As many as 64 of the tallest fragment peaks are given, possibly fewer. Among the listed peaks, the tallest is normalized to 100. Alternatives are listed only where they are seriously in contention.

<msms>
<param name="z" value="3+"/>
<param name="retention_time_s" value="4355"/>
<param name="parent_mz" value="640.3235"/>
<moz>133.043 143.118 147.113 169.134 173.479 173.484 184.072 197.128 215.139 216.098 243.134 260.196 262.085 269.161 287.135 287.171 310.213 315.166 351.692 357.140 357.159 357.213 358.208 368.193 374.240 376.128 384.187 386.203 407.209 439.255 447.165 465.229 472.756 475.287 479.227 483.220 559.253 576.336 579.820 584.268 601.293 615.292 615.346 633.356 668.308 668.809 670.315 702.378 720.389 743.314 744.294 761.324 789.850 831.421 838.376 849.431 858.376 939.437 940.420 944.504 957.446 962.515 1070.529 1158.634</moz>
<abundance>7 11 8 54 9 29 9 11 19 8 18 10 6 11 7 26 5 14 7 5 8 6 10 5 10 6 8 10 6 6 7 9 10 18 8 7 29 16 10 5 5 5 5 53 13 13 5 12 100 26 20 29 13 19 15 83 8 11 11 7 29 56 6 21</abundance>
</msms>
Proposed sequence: GSGIANTC(cam)PVLESGTTNLK [99%]
Formula: C79H135N23O30S; Explained intensity: 82%; Backbone bonds with an ion: 14 of 18; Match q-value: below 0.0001; Measured neutral mass: 1917.949 Da; Residues the ladder does not order: G1-I4, N6-T7
Assignments:
mz,ion
133.043,C(cam) immonium
147.113,y1
169.134,internal PV-CO
184.072,b3-H2O
197.128,internal PV
215.139,internal LE-CO
216.098,internal NT
243.134,internal LE
260.196,y2
262.085,internal TC(cam)
287.135,internal ANT
287.171,a4
310.213,internal PVL
315.166,b4
351.692,y7-H2O 2+
357.159,internal C(cam)PV
357.213,y3-NH3
358.208,a5
368.193,b5-H2O
374.240,y3
376.128,internal NTC(cam)
386.203,b5
439.255,internal PVLE
447.165,internal ANTC(cam)
472.756,y9-H2O 2+
475.287,y4
483.220,b6-NH3
576.336,y5
579.820,y11 2+
584.268,b7-NH3
601.293,b7
615.346,y6-H2O
633.356,y6
702.378,y7-H2O
720.389,y7
743.314,b8-H2O
744.294,b8-NH3
761.324,b8
831.421,y8-H2O
849.431,y8
858.376,b9
939.437,b10-H2O
940.420,b10-NH3
944.504,y9-H2O
957.446,b10
962.515,y9
1070.529,b11
1158.634,y11

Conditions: Taxon: Chlamydomonas reinhardtii. Recorded for this sample: material: soluble secretome of mating gametes; extract: SDS-PAGE gel slice, tryptic digest. The protease here was trypsin. Peptides were fragmented with HCD and the spectra were recorded on Orbitrap Fusion.